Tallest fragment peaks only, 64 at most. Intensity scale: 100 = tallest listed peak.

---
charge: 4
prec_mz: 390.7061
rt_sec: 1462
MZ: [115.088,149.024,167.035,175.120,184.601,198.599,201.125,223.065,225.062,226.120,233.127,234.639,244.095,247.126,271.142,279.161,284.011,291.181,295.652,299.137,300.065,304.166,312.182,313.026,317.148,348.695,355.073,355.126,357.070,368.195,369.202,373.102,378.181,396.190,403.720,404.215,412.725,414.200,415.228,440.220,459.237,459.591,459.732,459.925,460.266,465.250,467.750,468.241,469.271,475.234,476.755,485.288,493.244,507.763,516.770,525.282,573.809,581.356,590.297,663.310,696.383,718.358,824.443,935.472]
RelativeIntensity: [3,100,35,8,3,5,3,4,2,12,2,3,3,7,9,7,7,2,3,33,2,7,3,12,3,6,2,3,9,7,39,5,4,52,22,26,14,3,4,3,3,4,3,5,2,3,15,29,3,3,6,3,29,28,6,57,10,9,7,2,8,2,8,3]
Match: SGTAPPPQQDLVGHR
Estimated confidence: very high, 99%
Modified residues: none; Molecular formula: C66H106N22O22; Error: +6.5 ppm; Bond coverage: 11 of 14; From protein: SHC-transforming protein 4 (SHC4, Q6S5L8); Location: 140-154; Organism: Homo sapiens
Peaks accounted for:
- y1, 175.120
- int PQ, 226.120
- y4++, 234.639
- int QD, 244.095
- y5++, 291.181
- b4-H2O, 299.137
- y2, 312.182
- b4, 317.148
- y6++, 348.695
- y3, 369.202
- b5-H2O, 396.190
- y7-H2O++, 403.720
- y7-NH3++, 404.215
- y7++, 412.725
- b5, 414.200
- y11+++, 415.228
- y8-H2O++, 467.750
- y8-NH3++, 468.241
- y8++, 476.755
- b6-H2O, 493.244
- y9-NH3++, 516.770
- y9++, 525.282
- y10++, 573.809
- y5, 581.356
- b7-H2O, 590.297
- int PPPQQD, 663.310
- y6, 696.383
- b8-H2O, 718.358
- y7, 824.443
- y8-NH3, 935.472

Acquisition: Sample species: Homo sapiens. Enzyme used for proteolysis: trypsin. Dissociation method: HCD.